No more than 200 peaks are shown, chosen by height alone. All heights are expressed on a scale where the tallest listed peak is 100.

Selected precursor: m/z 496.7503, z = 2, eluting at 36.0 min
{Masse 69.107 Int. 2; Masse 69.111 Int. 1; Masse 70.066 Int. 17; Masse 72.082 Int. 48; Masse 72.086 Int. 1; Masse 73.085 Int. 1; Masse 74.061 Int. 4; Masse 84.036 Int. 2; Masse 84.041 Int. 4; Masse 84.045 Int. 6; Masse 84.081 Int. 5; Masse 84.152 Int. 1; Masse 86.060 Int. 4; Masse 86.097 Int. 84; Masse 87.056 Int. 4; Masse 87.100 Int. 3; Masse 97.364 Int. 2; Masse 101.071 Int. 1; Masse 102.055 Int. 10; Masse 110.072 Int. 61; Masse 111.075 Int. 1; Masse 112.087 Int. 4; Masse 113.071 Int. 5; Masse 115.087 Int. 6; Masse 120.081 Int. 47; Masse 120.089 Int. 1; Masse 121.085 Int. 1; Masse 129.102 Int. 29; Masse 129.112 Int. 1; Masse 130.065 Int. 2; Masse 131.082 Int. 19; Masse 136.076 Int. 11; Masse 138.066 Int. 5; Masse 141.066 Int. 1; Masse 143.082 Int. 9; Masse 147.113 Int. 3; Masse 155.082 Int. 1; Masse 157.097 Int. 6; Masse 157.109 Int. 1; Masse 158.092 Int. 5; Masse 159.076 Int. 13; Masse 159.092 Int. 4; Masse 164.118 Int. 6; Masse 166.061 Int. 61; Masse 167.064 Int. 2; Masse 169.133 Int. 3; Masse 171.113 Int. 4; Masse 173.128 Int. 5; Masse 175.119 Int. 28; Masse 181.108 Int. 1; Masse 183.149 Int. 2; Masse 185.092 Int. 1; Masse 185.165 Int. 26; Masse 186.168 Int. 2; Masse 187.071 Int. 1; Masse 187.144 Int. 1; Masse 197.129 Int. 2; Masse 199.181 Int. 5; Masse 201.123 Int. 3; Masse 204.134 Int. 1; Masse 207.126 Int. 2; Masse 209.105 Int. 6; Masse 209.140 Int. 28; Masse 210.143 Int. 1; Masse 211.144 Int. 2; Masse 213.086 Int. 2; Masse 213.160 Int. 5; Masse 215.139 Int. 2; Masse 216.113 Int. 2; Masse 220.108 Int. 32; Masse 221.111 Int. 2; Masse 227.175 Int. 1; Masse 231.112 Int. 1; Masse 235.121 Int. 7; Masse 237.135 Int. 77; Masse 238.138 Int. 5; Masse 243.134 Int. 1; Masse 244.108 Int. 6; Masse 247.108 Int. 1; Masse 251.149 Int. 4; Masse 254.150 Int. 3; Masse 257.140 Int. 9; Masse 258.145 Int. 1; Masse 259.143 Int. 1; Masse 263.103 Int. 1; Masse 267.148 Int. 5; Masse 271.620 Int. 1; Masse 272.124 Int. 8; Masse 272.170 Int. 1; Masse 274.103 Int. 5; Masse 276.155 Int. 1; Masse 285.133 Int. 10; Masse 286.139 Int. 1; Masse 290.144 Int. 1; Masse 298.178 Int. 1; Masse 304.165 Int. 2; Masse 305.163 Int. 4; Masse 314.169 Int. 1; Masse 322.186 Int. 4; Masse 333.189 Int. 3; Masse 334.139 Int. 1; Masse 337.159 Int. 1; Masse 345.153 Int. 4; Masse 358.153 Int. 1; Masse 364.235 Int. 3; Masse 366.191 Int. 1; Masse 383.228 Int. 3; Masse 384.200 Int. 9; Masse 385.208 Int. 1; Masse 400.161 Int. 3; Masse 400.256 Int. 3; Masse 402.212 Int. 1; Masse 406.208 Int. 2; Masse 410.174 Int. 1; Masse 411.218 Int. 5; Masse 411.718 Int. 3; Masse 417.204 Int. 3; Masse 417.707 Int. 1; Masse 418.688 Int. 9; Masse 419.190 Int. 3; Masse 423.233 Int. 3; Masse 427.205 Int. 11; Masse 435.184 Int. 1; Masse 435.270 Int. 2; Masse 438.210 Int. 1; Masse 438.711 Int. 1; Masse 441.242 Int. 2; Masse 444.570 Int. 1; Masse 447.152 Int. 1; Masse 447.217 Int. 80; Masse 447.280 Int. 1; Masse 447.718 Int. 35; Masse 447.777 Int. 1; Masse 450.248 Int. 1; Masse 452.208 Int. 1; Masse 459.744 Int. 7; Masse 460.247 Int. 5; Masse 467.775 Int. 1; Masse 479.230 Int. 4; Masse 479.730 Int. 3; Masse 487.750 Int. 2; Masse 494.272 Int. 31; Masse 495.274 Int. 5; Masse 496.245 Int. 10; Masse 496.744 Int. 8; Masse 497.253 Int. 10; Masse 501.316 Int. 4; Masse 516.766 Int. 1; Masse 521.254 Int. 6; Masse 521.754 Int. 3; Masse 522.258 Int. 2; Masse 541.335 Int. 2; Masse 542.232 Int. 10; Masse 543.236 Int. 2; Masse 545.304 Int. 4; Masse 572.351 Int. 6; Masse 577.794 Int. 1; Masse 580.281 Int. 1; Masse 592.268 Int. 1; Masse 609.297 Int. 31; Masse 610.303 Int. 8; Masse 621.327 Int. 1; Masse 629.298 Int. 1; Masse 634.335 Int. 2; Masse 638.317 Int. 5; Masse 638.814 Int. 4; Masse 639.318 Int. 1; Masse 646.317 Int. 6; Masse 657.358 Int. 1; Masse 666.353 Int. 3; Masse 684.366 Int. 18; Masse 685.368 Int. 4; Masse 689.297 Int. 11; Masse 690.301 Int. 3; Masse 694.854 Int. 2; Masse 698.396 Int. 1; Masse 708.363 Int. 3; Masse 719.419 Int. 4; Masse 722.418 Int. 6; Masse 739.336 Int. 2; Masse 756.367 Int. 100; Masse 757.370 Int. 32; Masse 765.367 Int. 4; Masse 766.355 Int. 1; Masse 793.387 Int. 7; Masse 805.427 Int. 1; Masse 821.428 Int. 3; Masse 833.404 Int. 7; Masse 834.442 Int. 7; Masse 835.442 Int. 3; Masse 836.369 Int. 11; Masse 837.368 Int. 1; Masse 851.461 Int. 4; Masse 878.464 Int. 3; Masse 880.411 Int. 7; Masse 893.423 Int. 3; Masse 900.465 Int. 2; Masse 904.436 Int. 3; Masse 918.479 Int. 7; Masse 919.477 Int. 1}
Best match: VHFDATFR
P(correct): 99%
Modifications: none
Elemental formula: C46H65N13O12
Precursor error: -1.5 ppm
Share of listed intensity explained: 46%
Bond coverage: 7 of 7
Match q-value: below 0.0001
Protein match: L-erythro-3-methylmalyl-CoA dehydratase (Pden_0566, A1AZI4)
Position in protein: 230-237
Protein's organism: Paracoccus denitrificans
Measured neutral mass: 991.486 Da
Marked peaks:
72.082	Imm-V
73.085	Imm-V 13C
74.061	Imm-T
110.072	Imm-H
111.075	Imm-H 13C
112.087	Imm-R-NH3
120.081	Imm-F
121.085	Imm-F 13C
129.112	Imm-R
157.109	y1-H2O
158.092	y1-NH3
175.119	y1
187.071	internal-DA
209.140	a2
210.143	a2 13C
237.135	b2
238.138	b2 13C
257.140	internal-HF-CO
258.145	internal-HF-CO 13C
263.103	internal-FD
285.133	internal-HF
286.139	internal-HF 13C
305.163	y2-NH3
322.186	y2
334.139	internal-FDA
366.191	b3-H2O
384.200	b3
400.161	internal-HFD
406.208	y3-NH3
423.233	y3
435.184	internal-FDAT
438.210	y7-H2O++
438.711	y7-H2O++ 13C
447.217	y7++
447.718	y7++ 13C
487.750	precursor-H2O++
494.272	y4
495.274	y4 13C
592.268	y5-NH3
609.297	y5
610.303	y5 13C
739.336	y6-NH3
756.367	y6
757.370	y6 13C
893.423	y7
Likely also present: SADFAQVVR/2 at m/z 496.76, with b2 159.076, b3 274.103, y4 501.316, y5 572.351, y6 719.419, y7 834.442

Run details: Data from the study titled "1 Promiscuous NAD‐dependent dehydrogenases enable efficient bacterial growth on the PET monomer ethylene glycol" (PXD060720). Species of origin: Paracoccus denitrificans SD1. Conditions of this sample: material: cells. Protein cleavage by trypsin. Instrument = Orbitrap Exploris 480; fragmentation = HCD.